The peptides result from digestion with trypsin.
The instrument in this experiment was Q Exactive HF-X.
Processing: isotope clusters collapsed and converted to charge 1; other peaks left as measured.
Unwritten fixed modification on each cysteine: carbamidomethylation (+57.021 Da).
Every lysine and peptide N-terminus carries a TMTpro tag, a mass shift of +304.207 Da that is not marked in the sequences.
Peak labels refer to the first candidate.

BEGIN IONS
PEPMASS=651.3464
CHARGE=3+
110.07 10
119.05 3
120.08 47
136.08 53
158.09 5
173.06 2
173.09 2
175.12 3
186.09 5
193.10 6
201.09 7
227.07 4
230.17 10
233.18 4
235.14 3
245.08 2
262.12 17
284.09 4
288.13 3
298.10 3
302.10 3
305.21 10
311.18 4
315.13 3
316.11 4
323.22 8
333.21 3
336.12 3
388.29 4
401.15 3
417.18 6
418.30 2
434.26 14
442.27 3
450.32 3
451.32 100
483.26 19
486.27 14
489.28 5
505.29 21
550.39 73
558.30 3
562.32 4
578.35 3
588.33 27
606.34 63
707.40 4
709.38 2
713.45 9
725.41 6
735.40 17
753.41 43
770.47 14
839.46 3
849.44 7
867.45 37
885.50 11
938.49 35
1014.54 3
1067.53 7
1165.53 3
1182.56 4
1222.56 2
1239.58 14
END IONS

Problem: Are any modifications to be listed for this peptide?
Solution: No, none.

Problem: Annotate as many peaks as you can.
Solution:
y1: 451.32
y2: 550.39
y3: 713.45
y4: 770.47
y5: 885.50
y6: 1014.54
b1: 434.26
b2: 505.29
b3: 606.34
b4: 753.41
b5: 867.45
b6: 938.49
b7: 1067.53
b8: 1182.56
b9: 1239.58
b3-H2O: 588.33
b4-H2O: 735.40
b5-H2O: 849.44
b8-NH3: 1165.53
b9-NH3: 1222.56
a3: 578.35
a4: 725.41
a5: 839.46
NA-CO internal: 158.09
DG internal: 173.06
AT internal: 173.09
NA internal: 186.09
AE internal: 201.09
ED-H2O internal: 227.07
ED internal: 245.08
FN internal: 262.12
EDG-H2O internal: 284.09
AED-H2O internal: 298.10
EDG internal: 302.10
NAE internal: 315.13
AED internal: 316.11
DGY internal: 336.12
Imm-F: 120.08
Imm-Y: 136.08
cleaved tag: 305.21

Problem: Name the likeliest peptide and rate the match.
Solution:
  EATFNAEDGYVK - 0.99

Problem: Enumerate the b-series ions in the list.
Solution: b1, b2, b3, b4, b5, b6, b7, b8 and b9.

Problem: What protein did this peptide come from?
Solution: Echinoderm microtubule-associated protein-like 2 (EML2, A0A9F5J061), residues 291 to 302.

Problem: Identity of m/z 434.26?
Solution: It is b1 at m/z 434.26: the first residue (E), charge 1+.

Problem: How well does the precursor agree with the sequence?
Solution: The calculated value is m/z 651.3467, and the resulting error is -0.5 ppm.